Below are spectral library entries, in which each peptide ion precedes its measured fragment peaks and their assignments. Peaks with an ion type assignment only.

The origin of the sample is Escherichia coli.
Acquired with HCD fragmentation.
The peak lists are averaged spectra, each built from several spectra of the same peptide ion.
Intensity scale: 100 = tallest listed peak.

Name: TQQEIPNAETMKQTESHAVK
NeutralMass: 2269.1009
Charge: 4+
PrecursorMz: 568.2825
mass: [202.119, 212.104, 213.087, 230.114, 240.098, 246.182, 258.109, 283.141, 317.219, 341.147, 353.183, 358.173, 371.194, 454.281, 469.204, 470.190, 487.215, 514.283, 541.312, 557.612, 579.802, 582.288, 600.300, 630.326, 670.353, 685.842, 694.848, 730.366, 771.401, 772.393, 778.877, 787.388, 826.909, 827.403, 835.914, 881.449, 882.438, 899.461, 1027.556, 1259.643]
ab: [8, 67, 15, 100, 26, 18, 49, 18, 17, 9, 12, 24, 22, 8, 8, 14, 66, 16, 22, 60, 11, 11, 29, 34, 14, 13, 25, 42, 37, 18, 14, 43, 11, 31, 98, 11, 18, 32, 19, 10]
ion: ["a2", "b2-H2O", "b2-NH3", "b2", "internal-QE-H2O", "y2", "internal-QE", "internal-PNA", "y3", "b3-NH3", "internal-QEI-H2O", "b3", "internal-QEI", "y4", "b4-H2O", "b4-NH3", "b4", "y9++", "y5", "y15+++", "y10++", "b5-H2O", "b5", "y11++", "y6", "y12-H2O++", "y12++", "y13++", "y7", "y7 iso1", "y14-NH3++", "y14++", "y15-H2O++", "y15-NH3++", "y15++", "y8-H2O", "b8", "y8", "y9", "y11"]
Chance of being right: 99%

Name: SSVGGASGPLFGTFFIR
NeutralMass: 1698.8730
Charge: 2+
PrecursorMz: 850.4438
mass: [120.081, 129.102, 147.077, 155.082, 157.061, 157.097, 158.092, 159.113, 169.098, 175.072, 175.119, 183.149, 186.088, 187.108, 211.144, 214.119, 242.114, 256.129, 268.166, 288.204, 435.272, 582.342, 740.409, 887.477, 1000.569, 1097.617, 1154.636, 1241.669, 1312.714, 1369.730, 1426.750]
ab: [68, 46, 22, 25, 16, 17, 18, 30, 20, 40, 100, 42, 24, 33, 30, 32, 20, 41, 17, 14, 18, 16, 81, 76, 21, 84, 91, 98, 21, 31, 69]
ion: ["imm(F)", "internal-VG-CO", "a2", "internal-GP", "b2-H2O", "internal-VG", "y1-NH3", "internal-SV-CO", "internal-SV-H2O", "b2", "y1", "internal-PL-CO", "internal-GGA", "internal-SV", "internal-PL", "internal-VGG", "internal-SGP", "b3-H2O", "internal-GPL", "y2", "y3", "y4", "y6", "y7", "y8", "y9", "y10", "y11", "y12", "y13", "y14"]
Chance of being right: 99%